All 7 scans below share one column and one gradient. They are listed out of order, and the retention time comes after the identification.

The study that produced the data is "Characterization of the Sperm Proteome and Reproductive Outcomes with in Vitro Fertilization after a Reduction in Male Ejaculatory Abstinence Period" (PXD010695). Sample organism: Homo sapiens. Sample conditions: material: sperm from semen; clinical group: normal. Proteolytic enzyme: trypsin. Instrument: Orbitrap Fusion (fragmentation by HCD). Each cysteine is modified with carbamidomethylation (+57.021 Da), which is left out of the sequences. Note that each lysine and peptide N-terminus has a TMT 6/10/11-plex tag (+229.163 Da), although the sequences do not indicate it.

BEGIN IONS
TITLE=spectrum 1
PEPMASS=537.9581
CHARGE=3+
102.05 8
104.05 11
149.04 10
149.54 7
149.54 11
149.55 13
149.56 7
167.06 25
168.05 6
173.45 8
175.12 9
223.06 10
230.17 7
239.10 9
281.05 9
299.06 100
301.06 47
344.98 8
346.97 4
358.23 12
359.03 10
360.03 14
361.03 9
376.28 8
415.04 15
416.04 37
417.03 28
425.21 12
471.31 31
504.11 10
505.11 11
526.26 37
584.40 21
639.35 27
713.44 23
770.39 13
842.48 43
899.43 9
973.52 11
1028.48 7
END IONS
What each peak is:
imm. E: 102.05
imm. M: 104.05
y1: 175.12
whole tag: 230.17
b1: 358.23
y3: 425.21
b2: 471.31
y4: 526.26
b3: 584.40
y5: 639.35
b4: 713.44
y6: 770.39
b5: 842.48
y7: 899.43
b6: 973.52
y8: 1028.48
Sequences that fit:
- QLLEEMLTSYR: 0.99
Elution time: 34.4 minutes

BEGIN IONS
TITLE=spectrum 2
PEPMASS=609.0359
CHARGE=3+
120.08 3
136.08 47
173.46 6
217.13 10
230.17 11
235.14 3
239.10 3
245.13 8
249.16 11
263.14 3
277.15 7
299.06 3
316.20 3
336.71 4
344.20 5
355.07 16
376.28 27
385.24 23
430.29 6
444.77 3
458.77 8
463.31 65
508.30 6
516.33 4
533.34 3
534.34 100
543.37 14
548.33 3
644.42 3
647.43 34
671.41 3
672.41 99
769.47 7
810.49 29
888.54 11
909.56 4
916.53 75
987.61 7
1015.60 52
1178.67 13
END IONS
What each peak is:
imm. F: 120.08
imm. Y: 136.08
internal-PF-CO: 217.13
whole tag: 230.17
internal-VY-CO: 235.14
internal-PF: 245.13
internal-YL-CO: 249.16
internal-VY: 263.14
internal-YL: 277.15
internal-PFV: 344.20
y1: 376.28
b2: 430.29
y2: 463.31
y3-H2O: 516.33
y3: 534.34
b3: 543.37
a4: 644.42
y4: 647.43
b4: 672.41
b5: 769.47
y5: 810.49
a6: 888.54
y6: 909.56
b6: 916.53
a7: 987.61
b7: 1015.60
b8: 1178.67
Sequences that fit:
- SLLEPFVYLASK: 0.99
Elution time: 36.2 minutes

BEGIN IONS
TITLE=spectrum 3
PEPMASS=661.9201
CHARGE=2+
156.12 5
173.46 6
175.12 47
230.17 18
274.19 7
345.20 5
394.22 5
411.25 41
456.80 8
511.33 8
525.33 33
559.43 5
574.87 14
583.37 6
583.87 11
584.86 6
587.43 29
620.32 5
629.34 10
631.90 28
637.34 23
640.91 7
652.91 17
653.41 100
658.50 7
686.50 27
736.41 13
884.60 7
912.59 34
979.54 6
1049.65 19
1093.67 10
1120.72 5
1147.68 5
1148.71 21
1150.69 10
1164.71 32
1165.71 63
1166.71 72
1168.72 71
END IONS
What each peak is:
y1: 175.12
whole tag: 230.17
y2: 274.19
y3-NH3: 394.22
y3: 411.25
b4(2+): 456.80
b5(2+): 525.33
a1: 559.43
b6(2+): 574.87
b1: 587.43
y5-NH3: 620.32
y5: 637.34
precursor-H2O(2+): 652.91
precursor-NH3(2+): 653.41
a2: 658.50
b2: 686.50
y6: 736.41
a4: 884.60
b4: 912.59
b5: 1049.65
a6: 1120.72
b6: 1148.71
Sequences that fit:
- KVPEHVR: 0.98
Elution time: 9.9 minutes

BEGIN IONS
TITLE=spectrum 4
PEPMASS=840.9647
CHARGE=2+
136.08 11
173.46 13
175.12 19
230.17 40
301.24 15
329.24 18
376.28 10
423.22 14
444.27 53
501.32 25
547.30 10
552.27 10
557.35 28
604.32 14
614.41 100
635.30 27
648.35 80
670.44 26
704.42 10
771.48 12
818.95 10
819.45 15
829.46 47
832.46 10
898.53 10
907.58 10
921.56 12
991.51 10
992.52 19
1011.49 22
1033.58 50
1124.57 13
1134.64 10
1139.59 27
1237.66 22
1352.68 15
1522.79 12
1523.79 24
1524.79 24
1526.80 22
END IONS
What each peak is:
y1: 175.12
whole tag: 230.17
a1: 301.24
b1: 329.24
b2: 444.27
y5: 547.30
b3: 557.35
y6: 648.35
b4: 670.44
b5: 771.48
precursor-NH3(2+): 832.46
y9: 1011.49
b7: 1033.58
y10: 1124.57
b8: 1134.64
y11: 1237.66
y12: 1352.68
Sequences that fit:
- VDLITFDTPFAGR: 0.99
Elution time: 33.8 minutes

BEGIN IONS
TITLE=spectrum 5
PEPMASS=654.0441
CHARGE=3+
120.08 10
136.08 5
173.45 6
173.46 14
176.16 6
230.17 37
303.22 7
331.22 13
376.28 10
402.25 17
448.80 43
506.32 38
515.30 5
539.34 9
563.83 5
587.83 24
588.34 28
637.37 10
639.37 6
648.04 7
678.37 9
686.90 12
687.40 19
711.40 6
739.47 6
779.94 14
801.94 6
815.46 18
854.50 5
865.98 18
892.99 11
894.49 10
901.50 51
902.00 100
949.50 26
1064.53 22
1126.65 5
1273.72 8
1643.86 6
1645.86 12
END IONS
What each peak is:
imm. F: 120.08
imm. Y: 136.08
whole tag: 230.17
a1: 303.22
b1: 331.22
y1: 376.28
b2: 402.25
y3(2+): 448.80
y4(2+): 506.32
y2: 539.34
y5(2+): 563.83
b3: 588.34
y6(2+): 637.37
precursor-H2O(3+): 648.04
y7(2+): 686.90
b4: 687.40
b8(2+): 711.40
y8(2+): 779.94
y9(2+): 815.46
b6: 949.50
b7: 1064.53
y5: 1126.65
y6: 1273.72
Sequences that fit:
- TAWVFDDKYK: 0.99
Elution time: 26.7 minutes

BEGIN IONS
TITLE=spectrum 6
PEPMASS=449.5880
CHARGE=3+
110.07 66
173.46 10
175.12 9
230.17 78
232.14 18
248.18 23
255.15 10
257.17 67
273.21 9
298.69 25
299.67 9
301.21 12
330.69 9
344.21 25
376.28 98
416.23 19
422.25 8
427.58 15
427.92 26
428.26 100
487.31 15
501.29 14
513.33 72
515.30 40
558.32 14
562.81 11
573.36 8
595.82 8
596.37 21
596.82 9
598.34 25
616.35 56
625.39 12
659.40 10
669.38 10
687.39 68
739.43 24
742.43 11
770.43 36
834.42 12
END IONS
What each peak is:
imm. H: 110.07
whole tag: 230.17
y2(2+): 257.17
y3-CH4SO(2+): 298.69
y3(2+): 330.69
y1: 376.28
b2: 416.23
precursor-CH4SO(3+): 428.26
a3: 487.31
y2: 513.33
b3: 515.30
y3-CH4SO: 596.37
b4-H2O: 598.34
b4: 616.35
a5: 659.40
b5-H2O: 669.38
b5: 687.39
b6-CH4SO: 770.43
b6: 834.42
Sequences that fit:
- EGVTAM[Oxidation]HK: 0.99
Elution time: 10.9 minutes

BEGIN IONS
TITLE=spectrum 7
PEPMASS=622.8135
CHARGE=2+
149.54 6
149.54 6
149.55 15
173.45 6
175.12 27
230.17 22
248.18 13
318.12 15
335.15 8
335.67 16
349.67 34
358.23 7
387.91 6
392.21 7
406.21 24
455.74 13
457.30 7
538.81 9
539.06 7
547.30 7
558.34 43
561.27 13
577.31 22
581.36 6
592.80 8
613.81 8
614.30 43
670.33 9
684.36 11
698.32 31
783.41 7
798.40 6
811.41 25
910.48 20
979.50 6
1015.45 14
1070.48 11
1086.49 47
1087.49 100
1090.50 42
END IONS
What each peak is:
y1: 175.12
whole tag: 230.17
y2-NH3: 318.12
y2: 335.15
b4(2+): 349.67
b5(2+): 406.21
b6(2+): 455.74
y4: 547.30
b3: 561.27
precursor-H2O(2+): 613.81
precursor-NH3(2+): 614.30
a4: 670.33
y5: 684.36
b4: 698.32
a5: 783.41
y6: 798.40
b5: 811.41
b6: 910.48
Sequences that fit:
- GCNHLVCR: 0.99
Elution time: 9.9 minutes